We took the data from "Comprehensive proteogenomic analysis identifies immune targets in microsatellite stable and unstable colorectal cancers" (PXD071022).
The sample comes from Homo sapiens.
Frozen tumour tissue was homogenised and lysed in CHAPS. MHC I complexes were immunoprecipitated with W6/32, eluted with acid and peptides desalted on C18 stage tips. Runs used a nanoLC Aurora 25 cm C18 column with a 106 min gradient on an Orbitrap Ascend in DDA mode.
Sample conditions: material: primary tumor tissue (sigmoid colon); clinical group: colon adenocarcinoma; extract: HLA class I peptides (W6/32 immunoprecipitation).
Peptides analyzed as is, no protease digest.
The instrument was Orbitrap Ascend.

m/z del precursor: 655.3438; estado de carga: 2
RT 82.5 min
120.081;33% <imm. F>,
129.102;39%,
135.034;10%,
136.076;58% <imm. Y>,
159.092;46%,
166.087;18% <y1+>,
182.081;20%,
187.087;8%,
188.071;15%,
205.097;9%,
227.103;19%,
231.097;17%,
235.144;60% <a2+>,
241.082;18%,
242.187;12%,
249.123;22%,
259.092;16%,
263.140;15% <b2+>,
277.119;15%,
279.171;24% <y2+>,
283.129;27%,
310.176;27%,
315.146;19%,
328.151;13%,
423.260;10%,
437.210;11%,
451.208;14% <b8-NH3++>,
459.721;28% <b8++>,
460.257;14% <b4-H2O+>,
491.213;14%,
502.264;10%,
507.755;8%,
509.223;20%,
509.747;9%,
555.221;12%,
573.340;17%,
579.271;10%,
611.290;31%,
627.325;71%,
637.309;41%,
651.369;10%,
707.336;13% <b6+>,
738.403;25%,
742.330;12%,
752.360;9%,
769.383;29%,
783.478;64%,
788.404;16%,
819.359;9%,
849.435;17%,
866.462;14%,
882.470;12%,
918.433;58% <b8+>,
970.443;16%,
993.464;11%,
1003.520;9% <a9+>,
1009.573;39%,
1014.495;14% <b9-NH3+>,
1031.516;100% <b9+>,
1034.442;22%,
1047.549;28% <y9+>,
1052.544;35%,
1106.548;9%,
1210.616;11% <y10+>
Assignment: VYSKDNPNLLF 99%
Modifications: none; Molecular formula: C61H92N14O18; Mass error: +1.3 ppm; Source protein: Pre-mRNA-processing-splicing factor 8 (PRPF8, Q6P2Q9); Location: 1177-1187; Organism: Homo sapiens; Neutral mass: 1308.673 Da; Order taken from the database: S3-N6, P7-N8
Another precursor seems to contribute: EEWQSEVLKY (2+), giving y1+ at 182.081, b2+ at 259.092, y2+ at 310.176, y3+ at 423.260, y5+ at 651.369, y6+ at 738.403, y7+ at 866.462, y8+ at 1052.544